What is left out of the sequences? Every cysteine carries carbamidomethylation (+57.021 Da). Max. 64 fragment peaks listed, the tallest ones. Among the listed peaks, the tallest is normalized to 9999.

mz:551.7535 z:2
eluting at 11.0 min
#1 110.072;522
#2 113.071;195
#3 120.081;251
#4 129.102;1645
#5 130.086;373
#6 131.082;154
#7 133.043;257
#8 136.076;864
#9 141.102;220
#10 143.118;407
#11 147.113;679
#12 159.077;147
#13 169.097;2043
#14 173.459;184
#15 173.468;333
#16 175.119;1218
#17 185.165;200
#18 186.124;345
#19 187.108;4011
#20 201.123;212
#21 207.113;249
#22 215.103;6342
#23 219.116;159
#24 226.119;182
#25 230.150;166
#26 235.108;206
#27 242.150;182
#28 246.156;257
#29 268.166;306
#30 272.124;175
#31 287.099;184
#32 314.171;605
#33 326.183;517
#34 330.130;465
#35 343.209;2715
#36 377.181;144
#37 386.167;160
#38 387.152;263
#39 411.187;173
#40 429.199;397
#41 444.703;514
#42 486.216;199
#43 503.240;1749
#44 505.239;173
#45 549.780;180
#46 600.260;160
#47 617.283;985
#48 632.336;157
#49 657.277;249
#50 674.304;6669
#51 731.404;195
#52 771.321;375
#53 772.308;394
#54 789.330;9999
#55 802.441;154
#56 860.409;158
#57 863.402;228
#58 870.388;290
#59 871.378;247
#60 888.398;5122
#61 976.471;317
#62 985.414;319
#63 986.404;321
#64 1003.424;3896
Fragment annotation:
133.04	imm(C(cam))
141.10	int. PA-CO
169.10	int. PA
175.12	y1
187.11	a2
215.10	b2
246.16	y2
272.12	int. VDG
287.10	int. DGN
314.17	b3
326.18	y3-NH3
330.13	int. DVD
343.21	y3
386.17	y7-H2O²⁺
387.15	int. DVDG
411.19	b4-H2O
429.20	b4
444.70	y8²⁺
486.22	b5
503.24	y4
600.26	b6
617.28	y5
657.28	y6-NH3
674.30	y6
771.32	y7-H2O
772.31	y7-NH3
789.33	y7
870.39	y8-H2O
871.38	y8-NH3
888.40	y8
985.41	y9-H2O
986.40	y9-NH3
1003.42	y9
Likeliest peptide: VDVDGNCPAR 99%
Modified residues: only the fixed ones
Formula: C43H71N15O17S
Theoretical neutral mass: 1101.4873 Da
Precursor error: +4.7 ppm
Share of listed intensity explained: 84%
Backbone bonds with an ion: 9 of 9
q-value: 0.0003
Observed mass: 1101.492 Da

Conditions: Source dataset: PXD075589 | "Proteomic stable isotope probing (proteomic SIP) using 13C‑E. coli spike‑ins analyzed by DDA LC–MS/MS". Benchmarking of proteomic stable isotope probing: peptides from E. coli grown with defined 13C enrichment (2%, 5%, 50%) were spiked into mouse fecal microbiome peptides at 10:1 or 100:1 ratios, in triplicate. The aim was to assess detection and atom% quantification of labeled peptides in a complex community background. Sample details: organism: mouse gut microbiome with Escherichia coli spike-in; material: feces peptides spiked with E. coli peptides; treatment: 13C-labeled E. coli peptide spike-in; dose: 2 atom% 13C. The digest was prepared with trypsin. Run on Orbitrap Fusion, fragmented with HCD.